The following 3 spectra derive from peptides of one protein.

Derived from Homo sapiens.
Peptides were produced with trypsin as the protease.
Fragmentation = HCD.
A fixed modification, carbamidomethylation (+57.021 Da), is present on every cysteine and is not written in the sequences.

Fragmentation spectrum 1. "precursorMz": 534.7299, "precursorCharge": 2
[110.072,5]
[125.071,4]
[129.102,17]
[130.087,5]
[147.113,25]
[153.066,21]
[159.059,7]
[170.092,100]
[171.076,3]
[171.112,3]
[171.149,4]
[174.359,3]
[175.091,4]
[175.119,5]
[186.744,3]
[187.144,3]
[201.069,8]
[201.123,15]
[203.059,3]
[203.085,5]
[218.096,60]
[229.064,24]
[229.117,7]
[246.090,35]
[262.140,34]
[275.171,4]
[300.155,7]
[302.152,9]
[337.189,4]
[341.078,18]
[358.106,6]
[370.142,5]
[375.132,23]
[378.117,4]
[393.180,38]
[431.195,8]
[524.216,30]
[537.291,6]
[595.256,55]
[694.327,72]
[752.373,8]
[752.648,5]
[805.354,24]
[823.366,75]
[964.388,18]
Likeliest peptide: NMEVAMMDK (0.99)
What each peak is: 147.113 y1, 262.140 y2, 393.180 y3, 524.216 y4, 595.256 y5, 694.327 y6, 823.366 y7, 246.090 b2, 375.132 b3, 129.102 y1-18, 130.087 y1-17, 805.354 y7-18, 229.064 b2-17, 358.106 b3-17, 218.096 a2, 171.112 internal VA, 175.091 internal AM-28, 201.123 internal EV-28, 203.085 internal AM, 229.117 internal EV, 300.155 internal EVA, 302.152 internal VAM, 378.117 internal MMD, 431.195 internal MEVA

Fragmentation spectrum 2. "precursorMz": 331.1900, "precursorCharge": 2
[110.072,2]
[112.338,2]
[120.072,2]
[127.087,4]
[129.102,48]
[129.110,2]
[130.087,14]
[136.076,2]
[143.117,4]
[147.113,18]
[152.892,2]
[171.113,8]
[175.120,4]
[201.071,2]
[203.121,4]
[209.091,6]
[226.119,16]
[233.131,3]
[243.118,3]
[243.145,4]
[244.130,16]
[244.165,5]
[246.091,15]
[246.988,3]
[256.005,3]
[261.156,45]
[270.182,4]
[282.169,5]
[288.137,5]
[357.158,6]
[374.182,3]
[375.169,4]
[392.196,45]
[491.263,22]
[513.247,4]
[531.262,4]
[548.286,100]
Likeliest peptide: LGVMNK (0.99)
What each peak is: 147.113 y1, 261.156 y2, 392.196 y3, 491.263 y4, 548.286 y5, 171.113 b2, 270.182 b3, 129.102 y1-18, 130.087 y1-17, 243.145 y2-18, 244.130 y2-17, 375.169 y3-17, 531.262 y5-17, 143.117 a2, 246.091 internal MN, 288.137 internal GVM

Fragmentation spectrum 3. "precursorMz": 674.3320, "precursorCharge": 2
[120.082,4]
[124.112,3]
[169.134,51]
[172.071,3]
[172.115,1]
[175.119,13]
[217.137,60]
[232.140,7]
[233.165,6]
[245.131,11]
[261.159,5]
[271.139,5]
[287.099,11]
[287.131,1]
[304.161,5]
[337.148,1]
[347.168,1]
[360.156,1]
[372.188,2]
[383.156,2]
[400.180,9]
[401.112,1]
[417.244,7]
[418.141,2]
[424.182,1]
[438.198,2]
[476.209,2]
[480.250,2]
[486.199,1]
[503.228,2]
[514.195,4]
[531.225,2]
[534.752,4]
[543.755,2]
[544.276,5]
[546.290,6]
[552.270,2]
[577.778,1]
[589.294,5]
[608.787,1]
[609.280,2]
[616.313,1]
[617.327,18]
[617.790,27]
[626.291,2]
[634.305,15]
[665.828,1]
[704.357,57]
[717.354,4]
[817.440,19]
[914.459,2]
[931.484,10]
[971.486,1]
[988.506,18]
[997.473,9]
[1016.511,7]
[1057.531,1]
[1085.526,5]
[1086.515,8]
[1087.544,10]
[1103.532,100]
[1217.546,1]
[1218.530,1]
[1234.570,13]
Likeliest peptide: IMN(+0.98)GNLSAEIER (0.99)
What each peak is: 175.119 y1, 304.161 y2, 417.244 y3, 546.290 y4, 617.327 y5, 704.357 y6, 817.440 y7, 931.484 y8, 988.506 y9, 1103.532 y10, 552.270 y10^2, 1234.570 y11, 617.790 y11^2, 245.131 b2, 360.156 b3, 531.225 b5, 914.459 y8-17, 971.486 y9-17, 1085.526 y10-18, 1086.515 y10-17, 543.755 y10-17^2, 1217.546 y11-17, 608.787 y11-18^2, 609.280 y11-17^2, 514.195 b5-17, 626.291 b6-18, 217.137 a2, 503.228 a5, 172.071 internal GN, 287.099 internal N(+0.98)GN, 372.188 internal GNLS, 400.180 internal N(+0.98)GNL, 418.141 internal MN(+0.98)GN

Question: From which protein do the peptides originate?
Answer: Apoptosis-stimulating of p53 protein 1 (PPP1R13B, Q96KQ4).

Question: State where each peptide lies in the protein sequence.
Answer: IMNGNLSAEIER (205-216), NMEVAMMDK (300-308), LGVMNK (1016-1021).

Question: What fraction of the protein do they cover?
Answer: Coverage: 27 of 1090 residues, 2%.